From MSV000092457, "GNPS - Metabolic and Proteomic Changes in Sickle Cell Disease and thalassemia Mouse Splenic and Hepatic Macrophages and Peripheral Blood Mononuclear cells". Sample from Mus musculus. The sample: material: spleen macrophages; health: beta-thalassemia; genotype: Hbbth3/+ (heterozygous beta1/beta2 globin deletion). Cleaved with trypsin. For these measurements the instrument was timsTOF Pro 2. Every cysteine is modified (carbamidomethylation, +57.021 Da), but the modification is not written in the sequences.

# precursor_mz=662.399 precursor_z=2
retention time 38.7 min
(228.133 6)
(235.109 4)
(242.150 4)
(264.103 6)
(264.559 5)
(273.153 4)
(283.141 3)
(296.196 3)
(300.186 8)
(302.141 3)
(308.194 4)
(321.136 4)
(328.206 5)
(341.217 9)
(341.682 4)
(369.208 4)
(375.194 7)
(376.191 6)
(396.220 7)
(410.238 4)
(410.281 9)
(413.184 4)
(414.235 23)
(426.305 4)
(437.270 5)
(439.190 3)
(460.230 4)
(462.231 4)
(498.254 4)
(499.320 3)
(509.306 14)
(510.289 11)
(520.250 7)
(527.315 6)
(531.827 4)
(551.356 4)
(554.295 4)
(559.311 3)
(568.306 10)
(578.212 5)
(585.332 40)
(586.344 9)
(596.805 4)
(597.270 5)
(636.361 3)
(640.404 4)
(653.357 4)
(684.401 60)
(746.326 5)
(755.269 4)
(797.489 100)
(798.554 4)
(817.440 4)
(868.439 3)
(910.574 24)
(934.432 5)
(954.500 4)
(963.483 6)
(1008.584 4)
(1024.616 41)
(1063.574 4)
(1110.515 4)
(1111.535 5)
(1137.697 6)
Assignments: [(375.19, "y3 +AER"), (585.33, "y5 +PL"), (684.40, "y6 +V"), (797.49, "y7 +I"), (910.57, "y8 +I"), (1024.62, "y9 +N"), (1137.70, "y10 +I"), (300.19, "b3 +SVI"), (414.24, "b4 +N"), (527.32, "b5 +I"), (640.40, "b6 +I"), (568.31, "y5-NH3"), (396.22, "b4-H2O"), (509.31, "b5-H2O"), (510.29, "b5-NH3"), (499.32, "a5"), (228.13, "IN internal"), (341.22, "INI internal")]
Assignment: SVINIIVPLAER
Assignment confidence: 0.99
Alternative assignments: nothing close
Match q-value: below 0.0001; From protein: Chondroitin sulfate N-acetylgalactosaminyltransferase 2 (Csgalnact2, Q8C1F4); Organism: Mus musculus; Neutral mass: 1322.783 Da; Residues the ladder does not order: S1-V2, P8-L9, A10-R12